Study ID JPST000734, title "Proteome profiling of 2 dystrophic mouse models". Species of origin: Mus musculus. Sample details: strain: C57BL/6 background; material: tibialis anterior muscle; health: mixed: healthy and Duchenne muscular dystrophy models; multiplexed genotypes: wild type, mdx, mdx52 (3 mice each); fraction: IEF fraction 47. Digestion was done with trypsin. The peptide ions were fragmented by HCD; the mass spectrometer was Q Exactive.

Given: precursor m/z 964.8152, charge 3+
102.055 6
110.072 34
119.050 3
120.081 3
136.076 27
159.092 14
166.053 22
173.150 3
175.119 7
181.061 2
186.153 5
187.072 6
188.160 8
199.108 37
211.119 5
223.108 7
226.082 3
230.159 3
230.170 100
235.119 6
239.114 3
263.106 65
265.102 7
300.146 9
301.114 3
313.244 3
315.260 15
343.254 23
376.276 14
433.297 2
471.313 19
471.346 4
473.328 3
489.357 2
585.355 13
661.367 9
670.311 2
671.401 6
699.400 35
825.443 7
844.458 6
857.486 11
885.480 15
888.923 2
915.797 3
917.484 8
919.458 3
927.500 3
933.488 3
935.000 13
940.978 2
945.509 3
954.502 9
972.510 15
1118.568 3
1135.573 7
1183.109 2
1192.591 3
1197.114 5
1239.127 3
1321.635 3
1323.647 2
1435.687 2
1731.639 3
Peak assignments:
166.05: y1 +M[Oxidation]
263.11: y2 +P
343.25: b1 +[TMT6plex]-I
471.31: b2 +Q
585.36: b3 +N
699.40: b4 +N
885.48: b5 +W
972.51: b6 +S
1135.57: b7 +Y
1192.59: b8 +G
1321.64: b9 +E
1435.69: b10 +N
199.11: y2-64
954.50: b6-18
315.26: a1
671.40: a4
857.49: a5
187.07: int GE
211.12: int TH-28
235.12: int HP
239.11: int TH
301.11: int GEN
471.35: int LK[TMT6plex]
102.06: immonium E
110.07: immonium H
136.08: immonium Y
159.09: immonium W
230.17: tag ion
Proposed peptide: [TMT6plex]-IQNNWSYGENIDEELK[TMT6plex]THPM[Oxidation]
Confidence: probable, 95%
Next best: [TMT6plex]-IQNNWSYGENIDEELK[TMT6plex]THP[Oxidation]M (unlikely, 5%)
Positional isomers that this scan does not fully resolve.
Matched intensity: 75% | Bond coverage: 12 of 19 | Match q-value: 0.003 | Neutral mass: 2891.424 Da